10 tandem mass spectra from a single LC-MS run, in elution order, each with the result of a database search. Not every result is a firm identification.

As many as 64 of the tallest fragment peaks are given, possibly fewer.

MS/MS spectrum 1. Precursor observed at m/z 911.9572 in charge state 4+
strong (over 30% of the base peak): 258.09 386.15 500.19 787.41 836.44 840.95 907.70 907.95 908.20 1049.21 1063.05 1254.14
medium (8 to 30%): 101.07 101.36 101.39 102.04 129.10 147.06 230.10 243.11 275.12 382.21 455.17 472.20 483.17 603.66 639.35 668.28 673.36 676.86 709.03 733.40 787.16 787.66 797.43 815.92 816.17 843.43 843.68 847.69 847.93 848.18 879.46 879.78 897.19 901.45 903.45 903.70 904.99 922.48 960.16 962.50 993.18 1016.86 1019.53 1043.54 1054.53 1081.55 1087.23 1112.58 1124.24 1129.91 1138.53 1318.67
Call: [Delta:H(2)C(2)]-CQQNPAVNKEPWVSNDKSQLGGFVYRPGVSSAR [very likely]
Peak identities: 673.36 [y7] | 676.86 [y13^2] | 733.40 [y14^2 +L] | 797.43 [y15^2 +Q] | 840.95 [y16^2 +S] | 904.99 [y17^2 +K] | 603.66 [y17^3] | 962.50 [y18^2 +D] | 1019.53 [y19^2 +N] | 1063.05 [y20^2 +S] | 709.03 [y20^3] | 1112.58 [y21^2 +V] | 1254.14 [y23^2 +PW] | 836.44 [y23^3] | 1318.67 [y24^2 +E] | 879.46 [y24^3] | 960.16 [y26^3 +NK] | 993.18 [y27^3 +V] | 1016.86 [y28^3 +A] | 1049.21 [y29^3 +P] | 1087.23 [y30^3 +N] | 1129.91 [y31^3 +Q] | 847.69 [y31^4] | 258.09 [b2 +[Delta:H(2)C(2)]-CQ] | 386.15 [b3 +Q] | 500.19 [b4 +N] | 668.28 [b6 +PA] | 1138.53 [b10] | 639.35 [y12-H2O^2] | 1054.53 [y20-NH3^2] | 483.17 [b4-NH3] | 102.04 [a1] | 230.10 [a2] | 472.20 [a4] | 907.70 [precursor-NH3^4] | 243.11 [int QN] | 382.21 [int NPAV] | 101.07 [immonium Q] | 847.93 [y31^4+i] | 848.18 [y31^4+2i] | 907.95 [precursor-NH3^4+i] | 908.20 [precursor-NH3^4+2i]

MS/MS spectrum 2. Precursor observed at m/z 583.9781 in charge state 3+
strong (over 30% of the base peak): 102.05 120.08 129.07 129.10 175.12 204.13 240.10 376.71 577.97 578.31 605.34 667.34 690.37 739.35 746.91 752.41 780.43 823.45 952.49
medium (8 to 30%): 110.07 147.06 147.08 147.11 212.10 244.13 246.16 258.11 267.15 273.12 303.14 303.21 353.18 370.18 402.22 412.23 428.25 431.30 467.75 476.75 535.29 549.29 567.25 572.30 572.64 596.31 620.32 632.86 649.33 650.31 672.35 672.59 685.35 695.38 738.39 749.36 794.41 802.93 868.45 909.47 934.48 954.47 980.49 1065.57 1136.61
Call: EQLDKAIEAFC[Propionamide]KVGK [very likely]
Peak identities: 147.11 [y1 +K] | 204.13 [y2 +G] | 431.30 [y4 +KV] | 605.34 [y5 +C[Propionamide]] | 752.41 [y6 +F] | 376.71 [y6^2] | 823.45 [y7 +A] | 412.23 [y7^2] | 952.49 [y8 +E] | 476.75 [y8^2] | 1065.57 [y9 +I] | 1136.61 [y10 +A] | 632.86 [y11^2 +K] | 690.37 [y12^2 +D] | 746.91 [y13^2 +L] | 258.11 [b2 +EQ] | 685.35 [b6] | 129.10 [y1-H2O] | 934.48 [y8-H2O] | 467.75 [y8-H2O^2] | 738.39 [y13-NH3^2] | 240.10 [b2-H2O] | 353.18 [b3-H2O] | 596.31 [b5-H2O] | 667.34 [b6-H2O] | 780.43 [b7-H2O] | 909.47 [b8-H2O] | 980.49 [b9-H2O] | 102.05 [a1] | 577.97 [precursor-H2O^3] | 578.31 [precursor-NH3^3] | 244.13 [int DK] | 402.22 [int C[Propionamide]KV] | 428.25 [int LDKA] | 120.08 [immonium F]

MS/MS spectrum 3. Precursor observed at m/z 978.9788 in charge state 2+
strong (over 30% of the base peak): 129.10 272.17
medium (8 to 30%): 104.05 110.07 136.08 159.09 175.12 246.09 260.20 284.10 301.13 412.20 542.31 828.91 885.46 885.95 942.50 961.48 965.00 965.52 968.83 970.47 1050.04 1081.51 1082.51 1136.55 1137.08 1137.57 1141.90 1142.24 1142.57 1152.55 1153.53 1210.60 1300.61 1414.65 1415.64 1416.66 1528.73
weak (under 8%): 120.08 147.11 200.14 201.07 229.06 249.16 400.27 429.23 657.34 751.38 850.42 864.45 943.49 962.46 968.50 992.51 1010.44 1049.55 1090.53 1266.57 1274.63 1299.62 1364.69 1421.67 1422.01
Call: WNKLDFACGDMNTSIIK selected as M+1 [very likely]
Peak identities: 147.11 [y1 +K] | 260.20 [y2 +I] | 1081.51 [y10] | 1152.55 [y11 +A] | 1299.62 [y12 +F] | 1414.65 [y13 +D] | 301.13 [b2 +WN] | 429.23 [b3 +K] | 542.31 [b4 +L] | 657.34 [b5 +D] | 129.10 [y1-H2O] | 961.48 [y9-NH3] | 284.10 [b2-NH3] | 412.20 [b3-NH3] | 104.05 [immonium M] | 120.08 [immonium F] | 159.09 [immonium W] | 1082.51 [y10+i] | 1300.61 [y12+i]

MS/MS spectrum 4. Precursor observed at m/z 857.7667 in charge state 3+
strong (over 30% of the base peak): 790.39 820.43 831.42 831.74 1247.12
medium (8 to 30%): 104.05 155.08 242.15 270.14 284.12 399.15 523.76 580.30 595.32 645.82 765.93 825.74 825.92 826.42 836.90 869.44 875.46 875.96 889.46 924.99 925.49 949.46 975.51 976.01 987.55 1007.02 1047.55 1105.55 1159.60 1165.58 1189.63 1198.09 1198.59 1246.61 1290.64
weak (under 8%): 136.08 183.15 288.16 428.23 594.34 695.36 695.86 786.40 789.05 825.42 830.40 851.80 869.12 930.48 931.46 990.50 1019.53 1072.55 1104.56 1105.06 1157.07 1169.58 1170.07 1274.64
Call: IQWMPRPIISC[Propionamide]ANTVAENMGIR [long shot]
Peak identities: 790.39 [y7] | 889.46 [y8 +V] | 990.50 [y9 +T] | 1104.56 [y10 +N] | 1007.02 [y18^2] | 1072.55 [y19^2 +M] | 1165.58 [y20^2 +W] | 242.15 [b2 +IQ] | 428.23 [b3 +W] | 1157.07 [y20-NH3^2] | 104.05 [immonium M]

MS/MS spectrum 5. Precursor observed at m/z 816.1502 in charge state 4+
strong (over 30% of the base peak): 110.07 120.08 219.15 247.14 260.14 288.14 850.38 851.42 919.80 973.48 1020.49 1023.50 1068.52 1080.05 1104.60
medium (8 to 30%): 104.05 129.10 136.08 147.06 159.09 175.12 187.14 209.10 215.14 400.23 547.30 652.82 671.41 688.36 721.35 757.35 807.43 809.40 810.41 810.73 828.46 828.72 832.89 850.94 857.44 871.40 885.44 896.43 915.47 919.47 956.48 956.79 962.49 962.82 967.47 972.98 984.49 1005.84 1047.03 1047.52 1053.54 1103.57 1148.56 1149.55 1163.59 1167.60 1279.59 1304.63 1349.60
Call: TLNPRDPESAPVYQLETAMGAGIEC[Propionamide]FPGAR [toss-up]
Peak identities: 175.12 [y1 +R] | 400.23 [y4 +PGA] | 547.30 [y5 +F] | 721.35 [y6 +C[Propionamide]] | 850.38 [y7 +E] | 1020.49 [y9 +GI] | 1148.56 [y11 +GA] | 1279.59 [y12 +M] | 215.14 [b2 +TL] | 956.48 [b17^2] | 187.14 [a2] | 104.05 [immonium M] | 120.08 [immonium F] | 136.08 [immonium Y]

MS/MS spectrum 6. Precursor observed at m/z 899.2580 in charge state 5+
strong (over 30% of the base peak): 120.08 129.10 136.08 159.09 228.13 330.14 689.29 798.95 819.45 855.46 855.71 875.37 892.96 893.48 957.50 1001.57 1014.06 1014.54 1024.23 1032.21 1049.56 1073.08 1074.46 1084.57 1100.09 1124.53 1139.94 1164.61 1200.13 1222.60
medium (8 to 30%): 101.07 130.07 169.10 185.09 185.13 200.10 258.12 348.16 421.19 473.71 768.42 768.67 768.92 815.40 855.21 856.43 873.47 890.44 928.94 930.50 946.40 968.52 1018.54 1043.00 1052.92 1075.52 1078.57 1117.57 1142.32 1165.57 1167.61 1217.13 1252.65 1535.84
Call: QNPEGYWAQPSYPALTALAVTAYMRDPANQGKPVPEYIRK selected as M+1 [very likely]
Peak identities: 1001.57 [y8] | 798.95 [y14^2] | 1167.61 [y20^2] | 1217.13 [y21^2 +V] | 1252.65 [y22^2 +A] | 930.50 [y25^3 +TAL] | 1535.84 [y28^2 +PAL] | 1024.23 [y28^3] | 1078.57 [y29^3 +Y] | 1139.94 [y31^3 +PS] | 689.29 [b6] | 875.37 [b7 +W] | 946.40 [b8 +A] | 1074.46 [b9 +Q] | 129.10 [y1-H2O] | 101.07 [a1] | 330.14 [int PSY-H2O] | 348.16 [int PSY] | 421.19 [int YWA] | 136.08 [immonium Y] | 159.09 [immonium W]

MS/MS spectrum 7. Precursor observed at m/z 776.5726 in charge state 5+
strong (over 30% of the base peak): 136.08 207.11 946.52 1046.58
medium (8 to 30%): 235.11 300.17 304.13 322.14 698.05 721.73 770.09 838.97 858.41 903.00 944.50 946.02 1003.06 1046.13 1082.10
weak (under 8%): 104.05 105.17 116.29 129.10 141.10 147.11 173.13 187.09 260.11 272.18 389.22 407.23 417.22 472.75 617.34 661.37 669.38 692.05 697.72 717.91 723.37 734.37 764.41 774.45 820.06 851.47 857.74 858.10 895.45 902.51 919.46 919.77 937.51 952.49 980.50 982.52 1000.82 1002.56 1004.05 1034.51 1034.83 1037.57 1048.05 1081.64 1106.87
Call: LWMQSMTDEAILNAWHGMRSEADMKPLTNAAVCR selected as M+2 [toss-up]
Peak identities: 734.37 [y7] | 944.50 [y9 +PL] | 472.75 [y9^2] | 820.06 [y22^3] | 857.74 [y23^3 +L] | 895.45 [y24^3 +I] | 1106.87 [y30^3] | 300.17 [b2 +LW] | 272.18 [a2] | 104.05 [immonium M]

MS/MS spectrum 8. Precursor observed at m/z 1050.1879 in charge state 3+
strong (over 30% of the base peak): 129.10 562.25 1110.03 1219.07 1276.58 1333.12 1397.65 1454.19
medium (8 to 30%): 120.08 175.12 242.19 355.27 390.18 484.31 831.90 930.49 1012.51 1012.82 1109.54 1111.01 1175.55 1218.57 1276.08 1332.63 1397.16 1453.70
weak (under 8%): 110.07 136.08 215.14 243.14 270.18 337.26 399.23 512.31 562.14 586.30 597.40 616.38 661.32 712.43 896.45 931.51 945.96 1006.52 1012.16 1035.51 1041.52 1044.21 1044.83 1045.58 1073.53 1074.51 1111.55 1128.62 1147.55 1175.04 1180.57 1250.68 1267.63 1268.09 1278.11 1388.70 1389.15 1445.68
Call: LKIELDSMPTEIDQIEREAMQLEMER selected as M+1 [very likely]
Peak identities: 175.12 [y1 +R] | 831.90 [y13^2] | 945.96 [y15^2 +ID] | 1109.54 [y18^2 +PTE] | 1175.04 [y19^2 +M] | 1218.57 [y20^2 +S] | 1276.08 [y21^2 +D] | 1332.63 [y22^2 +L] | 1397.16 [y23^2 +E] | 1453.70 [y24^2 +I] | 1012.16 [y25^3 +K] | 242.19 [b2 +LK] | 355.27 [b3 +I] | 484.31 [b4 +E] | 597.40 [b5 +L] | 712.43 [b6 +D] | 930.49 [b8 +SM] | 1006.52 [b17^2] | 337.26 [b3-H2O] | 1175.55 [y19^2+i] | 1219.07 [y20^2+i] | 1276.58 [y21^2+i] | 1333.12 [y22^2+i] | 1397.65 [y23^2+i] | 1454.19 [y24^2+i]

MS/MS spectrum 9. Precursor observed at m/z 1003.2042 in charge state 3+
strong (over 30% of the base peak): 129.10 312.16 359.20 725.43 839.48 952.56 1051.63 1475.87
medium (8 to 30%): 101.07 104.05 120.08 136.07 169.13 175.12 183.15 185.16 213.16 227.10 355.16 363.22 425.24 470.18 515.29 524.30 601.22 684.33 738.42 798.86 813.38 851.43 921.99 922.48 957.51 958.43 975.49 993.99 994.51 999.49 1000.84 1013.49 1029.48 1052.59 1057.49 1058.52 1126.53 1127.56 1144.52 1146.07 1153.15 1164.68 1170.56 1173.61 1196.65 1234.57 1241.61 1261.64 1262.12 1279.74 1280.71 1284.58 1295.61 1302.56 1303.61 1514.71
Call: IVPEQDM[Oxidation]PFLADGTPVDIVLNPLGVPSR selected as M+2 [likely]
Peak identities: 175.12 [y1 +R] | 359.20 [y3 +PS] | 515.29 [y5 +GV] | 725.43 [y7 +PL] | 363.22 [y7^2] | 839.48 [y8 +N] | 952.56 [y9 +L] | 1051.63 [y10 +V] | 1279.74 [y12 +DI] | 1475.87 [y14 +PV] | 738.42 [y14^2] | 213.16 [b2 +IV] | 185.16 [a2] | 312.16 [int PVD] | 355.16 [int PEQ] | 101.07 [immonium Q] | 104.05 [immonium M] | 120.08 [immonium F]

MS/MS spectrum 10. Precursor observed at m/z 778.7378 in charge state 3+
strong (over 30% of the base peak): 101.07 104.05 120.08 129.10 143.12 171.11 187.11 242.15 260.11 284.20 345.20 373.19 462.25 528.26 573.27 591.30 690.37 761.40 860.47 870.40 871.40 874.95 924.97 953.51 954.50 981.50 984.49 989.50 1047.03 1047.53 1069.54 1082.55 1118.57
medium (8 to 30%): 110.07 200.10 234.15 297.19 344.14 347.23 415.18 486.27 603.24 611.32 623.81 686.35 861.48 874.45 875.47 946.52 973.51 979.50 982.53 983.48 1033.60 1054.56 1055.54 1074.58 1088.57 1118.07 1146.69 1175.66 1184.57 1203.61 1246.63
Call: VAAMLTELC[Propionamide]KDVEVAVEDISK [likely]
Peak identities: 234.15 [y2 +SK] | 347.23 [y3 +I] | 462.25 [y4 +D] | 591.30 [y5 +E] | 690.37 [y6 +V] | 761.40 [y7 +A] | 860.47 [y8 +V] | 989.50 [y9 +E] | 1088.57 [y10 +V] | 1203.61 [y11 +D] | 874.45 [y15^2] | 924.97 [y16^2 +T] | 981.50 [y17^2 +L] | 1047.03 [y18^2 +M] | 1082.55 [y19^2 +A] | 1118.07 [y20^2 +A] | 171.11 [b2 +VA] | 242.15 [b3 +A] | 373.19 [b4 +M] | 486.27 [b5 +L] | 1246.63 [b11] | 623.81 [b11^2] | 129.10 [y1-H2O] | 143.12 [a2] | 345.20 [a4] | 344.14 [int DVE] | 415.18 [int AVED] | 104.05 [immonium M] | 1047.53 [y18^2+i] | 1118.57 [y20^2+i]

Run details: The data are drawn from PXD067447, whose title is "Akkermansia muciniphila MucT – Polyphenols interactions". The material is from Akkermansia muciniphila ATCC BAA-835. Sample conditions: strain: MucT (ATCC BAA-835); material: cells; medium: basal medium; treatment: vehicle control; time: 21 h. The proteins underwent trypsin digestion. Setup: Orbitrap Exploris 480, HCD.